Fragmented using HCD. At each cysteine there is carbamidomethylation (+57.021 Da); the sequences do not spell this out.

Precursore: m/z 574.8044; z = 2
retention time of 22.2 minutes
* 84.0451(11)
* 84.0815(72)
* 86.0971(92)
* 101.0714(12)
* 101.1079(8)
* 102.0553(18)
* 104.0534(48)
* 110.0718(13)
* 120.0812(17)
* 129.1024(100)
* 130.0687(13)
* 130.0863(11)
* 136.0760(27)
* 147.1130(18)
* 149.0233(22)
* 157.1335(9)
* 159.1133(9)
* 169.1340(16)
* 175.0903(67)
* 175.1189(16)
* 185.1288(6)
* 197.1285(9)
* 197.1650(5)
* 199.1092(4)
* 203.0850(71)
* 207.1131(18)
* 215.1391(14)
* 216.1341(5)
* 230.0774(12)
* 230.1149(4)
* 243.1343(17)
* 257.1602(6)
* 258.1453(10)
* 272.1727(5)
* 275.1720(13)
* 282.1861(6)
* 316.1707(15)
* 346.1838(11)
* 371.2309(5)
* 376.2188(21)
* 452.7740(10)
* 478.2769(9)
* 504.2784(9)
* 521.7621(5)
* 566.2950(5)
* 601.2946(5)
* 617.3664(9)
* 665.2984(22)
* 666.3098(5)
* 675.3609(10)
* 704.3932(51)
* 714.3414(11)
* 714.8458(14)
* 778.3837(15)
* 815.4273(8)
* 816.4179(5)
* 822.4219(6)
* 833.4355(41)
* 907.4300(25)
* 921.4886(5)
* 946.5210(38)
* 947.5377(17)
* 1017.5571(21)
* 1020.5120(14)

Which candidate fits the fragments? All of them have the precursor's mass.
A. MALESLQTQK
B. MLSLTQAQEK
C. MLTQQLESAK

Answer A: MALESLQTQK. Count of matched b and y ions: 11 for A, 2 for B and 4 for C.

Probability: 99%
Peak annotations: imm(E-H2O) = 84.0451 | imm(K-NH3) = 84.0815 | imm(L/I) = 86.0971 | imm(Q) = 101.0714 | imm(K) = 101.1079 | imm(E) = 102.0553 | imm(M) = 104.0534 | y1-H2O = 129.1024 | y1-NH3 = 130.0863 | y1 = 147.1130 | AL-CO internal = 157.1335 | a2 = 175.0903 | AL internal = 185.1288 | b2 = 203.0850 | LE-CO internal = 215.1391 | QT internal = 230.1149 | LE internal = 243.1343 | y2-H2O = 257.1602 | y2-NH3 = 258.1453 | y2 = 275.1720 | b3 = 316.1707 | y3 = 376.2188 | y4 = 504.2784 | prec-NH3^2+ = 566.2950 | y5 = 617.3664 | y6 = 704.3932 | y7-H2O = 815.4273 | y7-NH3 = 816.4179 | y7 = 833.4355 | y8 = 946.5210 | y9 = 1017.5571